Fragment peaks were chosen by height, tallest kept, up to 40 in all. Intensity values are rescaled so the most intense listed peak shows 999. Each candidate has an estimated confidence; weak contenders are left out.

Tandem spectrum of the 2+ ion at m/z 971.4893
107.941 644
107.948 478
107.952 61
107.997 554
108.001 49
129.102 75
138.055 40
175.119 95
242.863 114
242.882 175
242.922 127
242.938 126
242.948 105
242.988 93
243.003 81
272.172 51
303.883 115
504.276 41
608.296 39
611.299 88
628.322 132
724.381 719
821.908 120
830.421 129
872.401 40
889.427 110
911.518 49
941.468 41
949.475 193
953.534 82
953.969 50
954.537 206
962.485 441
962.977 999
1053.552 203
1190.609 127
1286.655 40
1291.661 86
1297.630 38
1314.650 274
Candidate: GPQPDRTHPSAAVPVC[Carbamidomethyl]PR (0.99)
Backbone bonds with an ion: 9 of 17
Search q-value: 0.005
Taxon: Homo sapiens
Measured neutral mass: 1940.964 Da
Matched peaks: 175.119: y1, 272.172: y2, 608.296: b12^2, 611.299: y5-NH3, 628.322: y5, 724.381: y13^2, 821.908: y15-NH3^2, 830.421: y15^2, 872.401: b8-NH3, 889.427: b8, 962.485: p-H2O^2, 962.977: p-NH3^2, 1053.552: y10, 1190.609: y11, 1286.655: a13, 1291.661: y12, 1297.630: b13-NH3, 1314.650: b13

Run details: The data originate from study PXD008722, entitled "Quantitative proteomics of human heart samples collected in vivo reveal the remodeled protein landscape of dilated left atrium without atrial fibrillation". Sample organism: Homo sapiens. Conditions of this sample: material: right atrium biopsy; clinical group: mitral valve regurgitation; fraction: 7. Digestion enzyme: trypsin. Fragment spectra were generated by HCD and measured on Q Exactive.